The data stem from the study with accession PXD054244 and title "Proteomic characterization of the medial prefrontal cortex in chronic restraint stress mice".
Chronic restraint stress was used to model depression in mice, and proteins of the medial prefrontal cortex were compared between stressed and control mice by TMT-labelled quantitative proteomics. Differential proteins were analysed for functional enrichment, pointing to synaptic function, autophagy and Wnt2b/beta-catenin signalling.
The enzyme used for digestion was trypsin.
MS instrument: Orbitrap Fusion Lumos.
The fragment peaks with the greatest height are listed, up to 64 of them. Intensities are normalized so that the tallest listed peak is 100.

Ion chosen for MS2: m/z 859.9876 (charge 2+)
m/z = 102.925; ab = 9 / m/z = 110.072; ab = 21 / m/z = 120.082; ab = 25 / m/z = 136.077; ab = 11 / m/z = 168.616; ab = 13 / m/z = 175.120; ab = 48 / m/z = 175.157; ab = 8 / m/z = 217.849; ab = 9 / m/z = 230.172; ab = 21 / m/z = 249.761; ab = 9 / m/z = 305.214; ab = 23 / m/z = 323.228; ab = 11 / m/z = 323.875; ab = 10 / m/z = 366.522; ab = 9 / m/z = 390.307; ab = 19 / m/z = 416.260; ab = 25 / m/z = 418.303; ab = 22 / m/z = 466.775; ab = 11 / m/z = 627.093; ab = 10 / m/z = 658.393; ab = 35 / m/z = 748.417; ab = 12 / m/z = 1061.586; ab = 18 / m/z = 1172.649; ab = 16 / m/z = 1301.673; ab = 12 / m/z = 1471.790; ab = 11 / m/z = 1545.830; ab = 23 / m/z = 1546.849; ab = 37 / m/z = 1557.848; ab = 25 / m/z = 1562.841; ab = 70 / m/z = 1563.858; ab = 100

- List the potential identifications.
  [+304.2071]-LENSLAELEQLR
Assignment confidence: high, 99%

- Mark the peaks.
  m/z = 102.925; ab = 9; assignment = ? / m/z = 110.072; ab = 21; assignment = ? / m/z = 120.082; ab = 25; assignment = ? / m/z = 136.077; ab = 11; assignment = ? / m/z = 168.616; ab = 13; assignment = ? / m/z = 175.120; ab = 48; assignment = y1 / m/z = 175.157; ab = 8; assignment = ? / m/z = 217.849; ab = 9; assignment = ? / m/z = 230.172; ab = 21; assignment = ? / m/z = 249.761; ab = 9; assignment = ? / m/z = 305.214; ab = 23; assignment = cleaved tag / m/z = 323.228; ab = 11; assignment = ? / m/z = 323.875; ab = 10; assignment = ? / m/z = 366.522; ab = 9; assignment = ? / m/z = 390.307; ab = 19; assignment = a1 / m/z = 416.260; ab = 25; assignment = y3 / m/z = 418.303; ab = 22; assignment = b1 / m/z = 466.775; ab = 11; assignment = ? / m/z = 627.093; ab = 10; assignment = ? / m/z = 658.393; ab = 35; assignment = y5 / m/z = 748.417; ab = 12; assignment = b4 / m/z = 1061.586; ab = 18; assignment = b7 / m/z = 1172.649; ab = 16; assignment = y10 / m/z = 1301.673; ab = 12; assignment = y11 / m/z = 1471.790; ab = 11; assignment = ? / m/z = 1545.830; ab = 23; assignment = ? / m/z = 1546.849; ab = 37; assignment = ? / m/z = 1557.848; ab = 25; assignment = ? / m/z = 1562.841; ab = 70; assignment = ? / m/z = 1563.858; ab = 100; assignment = ?

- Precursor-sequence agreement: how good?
  By calculation the m/z is 859.9840, which means an error of +4.2 ppm.

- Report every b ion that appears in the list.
  b1, b4 and b7.

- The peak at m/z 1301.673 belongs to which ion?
  The peak at m/z 1301.673 is assigned to y11, which represents the last 11 residues (ENSLAELEQLR), charge 1+.

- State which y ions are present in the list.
  y1, y3, y5, y10 and y11.